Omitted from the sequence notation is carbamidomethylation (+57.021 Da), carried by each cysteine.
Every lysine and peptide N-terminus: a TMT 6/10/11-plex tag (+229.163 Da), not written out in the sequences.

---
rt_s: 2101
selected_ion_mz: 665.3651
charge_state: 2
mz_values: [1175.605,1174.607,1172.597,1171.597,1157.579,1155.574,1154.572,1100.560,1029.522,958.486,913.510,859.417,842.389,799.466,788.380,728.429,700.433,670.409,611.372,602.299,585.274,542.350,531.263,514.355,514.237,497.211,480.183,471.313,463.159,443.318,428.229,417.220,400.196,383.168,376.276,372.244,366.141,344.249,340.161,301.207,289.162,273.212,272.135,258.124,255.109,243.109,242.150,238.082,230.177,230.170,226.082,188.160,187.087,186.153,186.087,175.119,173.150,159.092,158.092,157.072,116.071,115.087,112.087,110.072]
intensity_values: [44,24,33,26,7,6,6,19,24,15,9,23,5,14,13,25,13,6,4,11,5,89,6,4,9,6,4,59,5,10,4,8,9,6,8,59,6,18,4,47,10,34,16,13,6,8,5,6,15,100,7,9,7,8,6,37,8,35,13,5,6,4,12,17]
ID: AAVAWANQNR (confident)
Modifications: only the fixed ones; Elemental formula: C55[13C]4H93N18[15N]O16; Theoretical neutral mass: 1328.7152 Da; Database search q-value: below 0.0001; Protein: Enhancer of mRNA-decapping protein 3 (EDC3, Q96F86); Neutral mass: 1328.716 Da
Explained peaks:
112.087	imm. R-17
158.092	y1-17
159.092	imm. W
175.119	y1
186.087	int AN
230.170	tag ion
242.150	int AVA
243.109	int NQ
258.124	int AW
272.135	y2-17
273.212	a1
289.162	y2
301.207	b1
344.249	a2
372.244	b2
400.196	y3-17
417.220	y3
428.229	int AVAW
443.318	a3
471.313	b3
514.237	y4-17
514.355	a4
531.263	y4
542.350	b4
585.274	y5-17
602.299	y5
700.433	a5
728.429	b5
788.380	y6
799.466	b6
842.389	y7-17
859.417	y7
913.510	b7
958.486	y8
1029.522	y9

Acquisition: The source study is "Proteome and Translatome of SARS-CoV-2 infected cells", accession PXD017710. The specimen is from Homo sapiens. Proteins were subjected to digestion with trypsin. Recorded with HCD fragmentation (instrument: Q Exactive HF).